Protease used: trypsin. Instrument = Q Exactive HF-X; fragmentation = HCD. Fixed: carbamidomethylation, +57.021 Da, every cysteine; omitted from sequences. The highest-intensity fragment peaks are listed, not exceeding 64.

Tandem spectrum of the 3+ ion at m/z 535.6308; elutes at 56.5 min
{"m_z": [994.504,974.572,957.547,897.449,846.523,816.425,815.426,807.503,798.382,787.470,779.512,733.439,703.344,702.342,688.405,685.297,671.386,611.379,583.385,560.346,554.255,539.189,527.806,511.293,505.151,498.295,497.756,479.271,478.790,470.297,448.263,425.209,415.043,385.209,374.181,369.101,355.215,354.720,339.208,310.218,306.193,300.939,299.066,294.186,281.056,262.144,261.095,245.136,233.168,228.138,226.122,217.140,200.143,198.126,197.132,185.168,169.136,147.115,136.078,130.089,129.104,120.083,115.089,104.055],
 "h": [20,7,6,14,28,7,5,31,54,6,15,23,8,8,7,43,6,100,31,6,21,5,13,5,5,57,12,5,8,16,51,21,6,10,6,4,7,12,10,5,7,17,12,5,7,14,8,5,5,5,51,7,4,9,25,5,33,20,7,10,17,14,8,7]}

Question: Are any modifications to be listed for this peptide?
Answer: None.

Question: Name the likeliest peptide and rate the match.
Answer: RPMLLPVIMEYDK [very strong]

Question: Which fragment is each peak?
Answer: y1 +K = 147.115; y2 +D = 262.144; y3 +Y = 425.209; y4 +E = 554.255; y5 +M = 685.297; y6 +I = 798.382; y7 +V = 897.449; y8 +P = 994.504; y8++ = 497.756; b3 +RPM = 385.209; b4 +L = 498.295; b5 +L = 611.379; b5++ = 306.193; b6++ +P = 354.720; b7 +V = 807.503; y1-H2O = 129.104; y1-NH3 = 130.089; a4 = 470.297; a5 = 583.385; a7 = 779.512; internal-PV-CO = 169.136; internal-PV = 197.132; internal-ML-CO = 217.140; internal-ML = 245.136; internal-ME = 261.095; internal-LPV = 310.218; internal-IME = 374.181; internal-MEYD = 539.189; imm M = 104.055; imm Y = 136.078

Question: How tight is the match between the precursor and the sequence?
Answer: The deviation from the calculated m/z of 535.6228 is +14.9 ppm.

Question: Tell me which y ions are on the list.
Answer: y1, y2, y3, y4, y5, y6, y7 and y8.

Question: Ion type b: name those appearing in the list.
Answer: b3, b4, b5, b6 and b7.